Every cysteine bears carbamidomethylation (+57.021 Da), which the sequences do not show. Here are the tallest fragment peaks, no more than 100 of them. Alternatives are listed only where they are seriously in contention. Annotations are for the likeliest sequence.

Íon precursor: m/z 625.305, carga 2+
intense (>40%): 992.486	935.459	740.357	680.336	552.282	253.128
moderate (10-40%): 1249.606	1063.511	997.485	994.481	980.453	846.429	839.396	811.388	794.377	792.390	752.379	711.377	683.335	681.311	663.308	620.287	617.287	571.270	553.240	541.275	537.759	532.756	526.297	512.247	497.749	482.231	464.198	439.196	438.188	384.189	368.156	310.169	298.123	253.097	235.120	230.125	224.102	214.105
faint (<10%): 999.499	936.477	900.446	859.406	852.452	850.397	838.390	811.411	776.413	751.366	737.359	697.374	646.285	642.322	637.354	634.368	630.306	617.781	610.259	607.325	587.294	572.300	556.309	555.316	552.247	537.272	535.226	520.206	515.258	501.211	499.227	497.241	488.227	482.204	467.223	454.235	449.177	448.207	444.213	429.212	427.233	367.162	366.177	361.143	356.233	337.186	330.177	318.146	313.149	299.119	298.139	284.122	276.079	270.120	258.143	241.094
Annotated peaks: 253.128 y2, 368.156 y3, 439.196 y4, 552.282 y5, 680.336 y6, 751.366 y7, 838.390 y8, 935.459 y9, 992.486 y10, 1063.511 y11, 499.227 b5, 811.411 b8, 997.485 b10, 235.120 y2-H2O, 663.308 y6-NH3, 488.227 y10-NH3 2+, 552.247 b6-H2O, 681.311 b7-NH3, 794.377 b8-NH3, 980.453 b10-NH3, 230.125 a2, 284.122 internal-ADP, 313.149 internal-AGPS, 384.189 internal-PSAQ
Proposed peptide: WAGPSAQIADPH
Chance of being right: 99%
Other contenders: -
Modified residues: none | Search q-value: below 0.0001 | Protein: Rhomboid family protease (CCNA_02710, A0A0H3CBB7) | Residues: 207-218 | Order not shown by the fragments: P11-H12

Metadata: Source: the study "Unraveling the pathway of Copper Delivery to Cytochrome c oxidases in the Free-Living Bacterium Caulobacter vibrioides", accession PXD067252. The origin of the sample is Caulobacter vibrioides NA1000. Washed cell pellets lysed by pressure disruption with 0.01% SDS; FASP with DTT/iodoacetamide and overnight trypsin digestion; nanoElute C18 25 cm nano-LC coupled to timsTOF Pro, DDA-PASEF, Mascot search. Experimental condition: strain: NA1000; material: whole cells. Digestion: trypsin. The instrument was timsTOF Pro.